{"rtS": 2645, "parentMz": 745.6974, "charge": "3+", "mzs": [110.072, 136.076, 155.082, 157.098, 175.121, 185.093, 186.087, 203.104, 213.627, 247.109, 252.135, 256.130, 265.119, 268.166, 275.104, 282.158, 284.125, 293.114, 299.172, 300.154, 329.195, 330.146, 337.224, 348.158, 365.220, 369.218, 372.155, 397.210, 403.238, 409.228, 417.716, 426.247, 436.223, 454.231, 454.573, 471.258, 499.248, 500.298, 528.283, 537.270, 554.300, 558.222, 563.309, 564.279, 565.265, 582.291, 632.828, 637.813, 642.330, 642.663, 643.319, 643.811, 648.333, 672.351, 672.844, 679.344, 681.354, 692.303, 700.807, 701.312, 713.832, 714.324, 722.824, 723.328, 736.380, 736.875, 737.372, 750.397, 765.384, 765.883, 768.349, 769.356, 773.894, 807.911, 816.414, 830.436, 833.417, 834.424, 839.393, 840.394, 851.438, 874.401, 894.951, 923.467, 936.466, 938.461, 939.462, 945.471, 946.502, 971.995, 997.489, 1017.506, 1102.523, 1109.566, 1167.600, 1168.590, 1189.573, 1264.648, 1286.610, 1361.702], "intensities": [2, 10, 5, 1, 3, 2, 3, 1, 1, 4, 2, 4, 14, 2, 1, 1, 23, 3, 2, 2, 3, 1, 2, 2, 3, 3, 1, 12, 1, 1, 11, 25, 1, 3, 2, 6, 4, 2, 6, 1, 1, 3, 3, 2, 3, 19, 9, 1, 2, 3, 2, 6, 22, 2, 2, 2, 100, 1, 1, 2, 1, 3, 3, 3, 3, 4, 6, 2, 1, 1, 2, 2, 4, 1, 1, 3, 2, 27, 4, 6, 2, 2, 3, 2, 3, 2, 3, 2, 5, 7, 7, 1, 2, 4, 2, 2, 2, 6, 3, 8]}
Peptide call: EYPGELGQPPGLYPSSHPPGR - good
Mods: none
Calculated mass: 2234.0756 Da
Precursor error: -2.4 ppm
Intensity explained: 77%
Bonds covered: 15 of 20
Source protein: Voltage-dependent L-type calcium channel subunit beta-1 (CACNB1, Q02641)
Position in protein: 467-487
Peak assignments: 175.12 -> y1+ | 329.20 -> y3+ | 426.25 -> y4+ | 213.63 -> y4++ | 563.31 -> y5+ | 282.16 -> y5++ | 737.37 -> y7+ | 834.42 -> y8+ | 417.72 -> y8++ | 997.49 -> y9+ | 499.25 -> y9++ | 1167.60 -> y11+ | 1264.65 -> y12+ | 632.83 -> y12++ | 1361.70 -> y13+ | 681.35 -> y13++ | 773.89 -> y15++ | 830.44 -> y16++ | 894.95 -> y17++ | 923.47 -> y18++ | 972.00 -> y19++ | 648.33 -> y19+++ | 293.11 -> b2+ | 874.40 -> b8+ | 816.41 -> y8-H2O+ | 672.35 -> y13-H2O++ | 672.84 -> y13-NH3++ | 736.38 -> y14-H2O++ | 736.88 -> y14-NH3++ | 765.38 -> y15-NH3++ | 275.10 -> b2-H2O+ | 372.16 -> b3-H2O+ | 558.22 -> b5-H2O+ | 265.12 -> a2+ | 155.08 -> internal PG | 157.10 -> internal PS-CO | 185.09 -> internal PS | 186.09 -> internal GQ | 252.14 -> internal PPG | 268.17 -> internal PGL | 284.13 -> internal PGE | 299.17 -> internal LGQ | 330.15 -> internal YPS-H2O | 348.16 -> internal YPS | 365.22 -> internal PPGL | 397.21 -> internal PGEL | 454.23 -> internal PGELG | 528.28 -> internal PPGLY | 582.29 -> internal PGELGQ | 110.07 -> immonium H | 136.08 -> immonium Y | 765.88 -> y15-NH3++ 13C

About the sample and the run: The sample was sourced from Homo sapiens. Tandem mass spectra were obtained by HCD.